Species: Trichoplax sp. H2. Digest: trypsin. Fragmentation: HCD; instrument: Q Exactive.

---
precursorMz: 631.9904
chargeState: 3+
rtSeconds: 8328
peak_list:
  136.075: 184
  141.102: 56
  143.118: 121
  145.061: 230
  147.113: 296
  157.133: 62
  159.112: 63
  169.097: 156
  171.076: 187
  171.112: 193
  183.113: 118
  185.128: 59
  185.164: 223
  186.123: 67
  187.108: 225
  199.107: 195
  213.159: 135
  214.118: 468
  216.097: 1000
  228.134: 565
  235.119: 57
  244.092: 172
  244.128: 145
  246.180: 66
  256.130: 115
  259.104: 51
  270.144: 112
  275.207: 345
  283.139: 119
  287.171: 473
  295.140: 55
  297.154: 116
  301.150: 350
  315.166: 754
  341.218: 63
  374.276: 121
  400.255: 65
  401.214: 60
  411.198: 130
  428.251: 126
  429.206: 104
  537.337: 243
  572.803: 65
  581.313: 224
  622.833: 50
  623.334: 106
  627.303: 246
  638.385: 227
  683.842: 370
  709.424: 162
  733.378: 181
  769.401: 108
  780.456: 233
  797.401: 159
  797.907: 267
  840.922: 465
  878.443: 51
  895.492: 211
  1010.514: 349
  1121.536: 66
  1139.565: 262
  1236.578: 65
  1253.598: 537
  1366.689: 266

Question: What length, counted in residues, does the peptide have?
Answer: Number of residues: 19.

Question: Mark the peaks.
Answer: {"216.097": "int. SGA", "315.166": "int. VSGA", "228.134": "int. IN", "1253.598": "y11+", "214.118": "b3+", "840.922": "y16++", "683.842": "y12++", "301.150": "b4+", "1010.514": "y9+", "275.207": "y2+", "147.113": "y1+", "797.907": "y15++ iso1", "1366.689": "y12+", "1139.565": "y10+", "627.303": "y11++", "537.337": "y4+", "780.456": "y7+", "145.061": "int. SG", "638.385": "y5+", "187.108": "int. VS", "185.164": "int. VI-CO", "895.492": "y8+", "171.112": "int. AV", "136.075": "imm. Y", "733.378": "y13++", "244.092": "int. NE", "709.424": "y6+", "797.401": "y15++", "169.097": "int. VS-H2O", "244.128": "int. GVS", "213.159": "int. VI", "411.198": "b6-H2O+", "143.118": "int. AV-CO", "374.276": "y3+", "283.139": "b4-H2O+", "429.206": "b6+", "186.123": "a3+", "1121.536": "y10-H2O+", "1236.578": "y11-NH3+", "341.218": "int. GAVI", "159.112": "int. VS-CO", "401.214": "a6+"}

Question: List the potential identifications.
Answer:
1) GGVSGAVINEDDAATYVKK 99%

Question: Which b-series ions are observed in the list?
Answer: b3, b4 and b6.

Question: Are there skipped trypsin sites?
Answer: The peptide has 1, after K18.

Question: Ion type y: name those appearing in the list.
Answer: y1, y2, y3, y4, y5, y6, y7, y8, y9, y10, y11, y12, y13, y15 and y16.